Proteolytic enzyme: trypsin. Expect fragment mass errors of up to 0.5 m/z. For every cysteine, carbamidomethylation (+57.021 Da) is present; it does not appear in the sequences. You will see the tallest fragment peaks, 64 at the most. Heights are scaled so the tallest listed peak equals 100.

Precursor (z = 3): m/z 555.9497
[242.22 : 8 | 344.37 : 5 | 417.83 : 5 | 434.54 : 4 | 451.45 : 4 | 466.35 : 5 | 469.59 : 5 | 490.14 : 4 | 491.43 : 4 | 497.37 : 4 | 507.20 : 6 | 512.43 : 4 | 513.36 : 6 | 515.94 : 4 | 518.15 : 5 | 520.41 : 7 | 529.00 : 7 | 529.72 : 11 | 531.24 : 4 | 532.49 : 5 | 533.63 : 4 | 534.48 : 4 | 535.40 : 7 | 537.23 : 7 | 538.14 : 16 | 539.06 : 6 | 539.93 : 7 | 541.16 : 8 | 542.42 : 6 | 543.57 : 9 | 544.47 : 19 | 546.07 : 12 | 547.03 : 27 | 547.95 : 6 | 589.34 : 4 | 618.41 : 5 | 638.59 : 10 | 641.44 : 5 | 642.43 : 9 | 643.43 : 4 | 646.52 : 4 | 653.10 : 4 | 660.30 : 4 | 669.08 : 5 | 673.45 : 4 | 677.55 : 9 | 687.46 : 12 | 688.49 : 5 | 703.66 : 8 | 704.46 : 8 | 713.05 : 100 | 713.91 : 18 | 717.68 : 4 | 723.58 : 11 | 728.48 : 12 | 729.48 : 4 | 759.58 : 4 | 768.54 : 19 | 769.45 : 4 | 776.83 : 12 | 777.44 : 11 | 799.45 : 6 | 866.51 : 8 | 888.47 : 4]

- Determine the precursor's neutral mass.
  1664.827 Da, the result of (m/z minus 1.00728) times 3.

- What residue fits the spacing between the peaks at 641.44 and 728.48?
  Observed difference: 87.04. Matching residue: serine (S). Residue mass: 87.03.

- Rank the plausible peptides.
  IQASHAQMASFVFTK, 99%

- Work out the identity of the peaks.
  713.05 [y13++] | 776.83 [y14++] | 728.48 [y6] | 529.72 [y9++] | 677.55 [y12++] | 242.22 [b2] | 537.23 [b5] | 799.45 [y7] | 641.44 [y5] | 729.48 [y6 isotope]

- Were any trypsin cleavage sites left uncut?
  Zero missed sites.

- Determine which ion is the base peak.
  The signal at m/z 713.05 is annotated y13++: the last 13 residues (ASHAQMASFVFTK), charge 2+.